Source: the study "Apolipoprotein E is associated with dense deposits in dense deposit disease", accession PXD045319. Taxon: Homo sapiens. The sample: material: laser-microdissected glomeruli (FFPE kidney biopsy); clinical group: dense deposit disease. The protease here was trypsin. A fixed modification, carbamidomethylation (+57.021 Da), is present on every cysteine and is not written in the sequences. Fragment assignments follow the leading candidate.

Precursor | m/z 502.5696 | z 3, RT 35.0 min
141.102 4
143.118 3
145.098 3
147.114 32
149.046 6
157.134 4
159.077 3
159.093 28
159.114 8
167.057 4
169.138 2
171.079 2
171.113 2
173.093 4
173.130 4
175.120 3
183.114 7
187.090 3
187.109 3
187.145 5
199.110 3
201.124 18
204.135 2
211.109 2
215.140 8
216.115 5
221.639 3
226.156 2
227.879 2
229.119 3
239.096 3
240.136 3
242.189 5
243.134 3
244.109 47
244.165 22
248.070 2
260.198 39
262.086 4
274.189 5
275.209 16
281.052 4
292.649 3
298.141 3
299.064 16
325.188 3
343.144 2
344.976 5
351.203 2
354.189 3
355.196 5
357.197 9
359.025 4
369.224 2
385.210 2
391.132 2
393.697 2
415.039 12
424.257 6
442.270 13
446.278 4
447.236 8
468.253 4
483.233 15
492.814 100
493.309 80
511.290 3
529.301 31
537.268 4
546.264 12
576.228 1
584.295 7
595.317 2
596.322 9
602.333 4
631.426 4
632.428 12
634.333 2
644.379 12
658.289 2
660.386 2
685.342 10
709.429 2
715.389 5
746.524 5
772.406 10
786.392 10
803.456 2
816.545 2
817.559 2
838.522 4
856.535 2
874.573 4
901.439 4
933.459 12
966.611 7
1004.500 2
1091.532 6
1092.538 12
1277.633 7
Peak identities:
y1 147.114
immonium W 159.093
a2 187.145
b2 215.140
y4^2 221.639
y2-H2O 226.156
y2 244.165
int(CTE) 391.132
y4-H2O 424.257
y4 442.270
y5-H2O 511.290
y5 529.301
y6 715.389
y7 772.406
y8 901.439
Match: ITCTEEGWSPTPK
ID confidence: 0.99
PTMs: only the fixed ones
Chemical formula: C65H100N16O23S
Monoisotopic mass: 1504.6868 Da
Explained intensity: 21%
Bonds covered: 8 of 12
Precursor neutral mass: 1504.687 Da